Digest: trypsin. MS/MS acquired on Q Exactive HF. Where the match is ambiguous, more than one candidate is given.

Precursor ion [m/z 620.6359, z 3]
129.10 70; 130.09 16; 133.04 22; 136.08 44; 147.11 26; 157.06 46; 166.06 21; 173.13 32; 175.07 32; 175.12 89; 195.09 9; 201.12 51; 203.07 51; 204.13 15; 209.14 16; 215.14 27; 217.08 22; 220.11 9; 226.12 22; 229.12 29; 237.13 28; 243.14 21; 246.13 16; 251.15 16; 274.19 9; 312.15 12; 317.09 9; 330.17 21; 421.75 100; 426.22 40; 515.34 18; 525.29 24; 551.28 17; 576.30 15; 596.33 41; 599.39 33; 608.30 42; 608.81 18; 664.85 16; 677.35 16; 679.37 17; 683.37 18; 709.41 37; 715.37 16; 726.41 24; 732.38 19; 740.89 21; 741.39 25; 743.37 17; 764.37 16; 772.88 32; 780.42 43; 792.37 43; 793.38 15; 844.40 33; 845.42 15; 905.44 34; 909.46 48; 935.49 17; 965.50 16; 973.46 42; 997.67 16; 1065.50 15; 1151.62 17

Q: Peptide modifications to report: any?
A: Yes, report oxidation on M11.

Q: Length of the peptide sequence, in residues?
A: Length: 16 residues.

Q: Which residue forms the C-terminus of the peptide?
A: That is arginine (R).

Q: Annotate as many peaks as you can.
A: 175.12 = y1, 426.22 = y3, 525.29 = y4, 596.33 = y5, 743.37 = y6, 844.40 = y7, 973.46 = y8, 551.28 = y9 2+, 608.30 = y10 2+, 664.85 = y11 2+, 715.37 = y12 2+, 772.88 = y13 2+, 203.07 = b2, 679.37 = y6-CH4SO, 780.42 = y7-CH4SO, 909.46 = y8-CH4SO, 576.30 = y10-CH4SO 2+, 683.37 = y12-CH4SO 2+, 764.37 = y13-NH3 2+, 175.07 = a2, 330.17 = internal-IDT

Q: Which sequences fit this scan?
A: SDIDTINKETM[Oxidation]AVNHR
Confidence in the match: secure, 99%

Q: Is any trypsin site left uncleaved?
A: Cleavage was missed after K8, for a total of 1.

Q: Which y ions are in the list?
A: y1, y3, y4, y5, y6, y7, y8, y9, y10, y11, y12 and y13.